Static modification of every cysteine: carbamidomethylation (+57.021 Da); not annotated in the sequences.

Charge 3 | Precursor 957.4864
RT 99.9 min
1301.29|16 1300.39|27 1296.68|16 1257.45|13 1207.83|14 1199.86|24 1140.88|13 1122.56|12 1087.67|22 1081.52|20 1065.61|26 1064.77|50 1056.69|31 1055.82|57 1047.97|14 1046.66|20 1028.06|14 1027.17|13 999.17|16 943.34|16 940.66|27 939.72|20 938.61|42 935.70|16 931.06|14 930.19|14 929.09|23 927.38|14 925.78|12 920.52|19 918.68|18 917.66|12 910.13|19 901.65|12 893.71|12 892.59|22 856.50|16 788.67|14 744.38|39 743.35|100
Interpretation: DLTKIFEAYWFLGQAGSSIPSTWPR
Certainty: 90%
Modified residues: none
Elemental formula: C136H196N32O37
Precursor mass error: -2.3 ppm
Share of listed intensity explained: 45%
Protein: 5'-3' exonuclease PLD3 (Pld3, O35405)
Residues: 241-265
Stretches of unproven order: D1-A8, W10-A15, G16-S17, P20-W23, P24-R25
Marked peaks: 743.35 y6, 744.38 y6 isotope, 856.50 y7, 892.59 b15^2, 918.68 b8, 943.34 y8, 999.17 b18-H2O^2, 1055.82 b19-H2O^2, 1064.77 b19^2, 1081.52 b9, 1087.67 y10, 1300.39 b23^2

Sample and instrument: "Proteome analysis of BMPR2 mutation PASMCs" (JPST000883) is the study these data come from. Sample source (organism): Mus musculus. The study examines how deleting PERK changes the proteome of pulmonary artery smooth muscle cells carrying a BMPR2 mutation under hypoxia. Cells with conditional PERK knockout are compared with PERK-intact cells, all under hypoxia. Recorded for this sample: material: pulmonary artery smooth muscle cells; treatment: hypoxia. Digestion protease: trypsin. Run on Orbitrap Fusion ETD. Fragment m/z values are accurate only to about 0.5.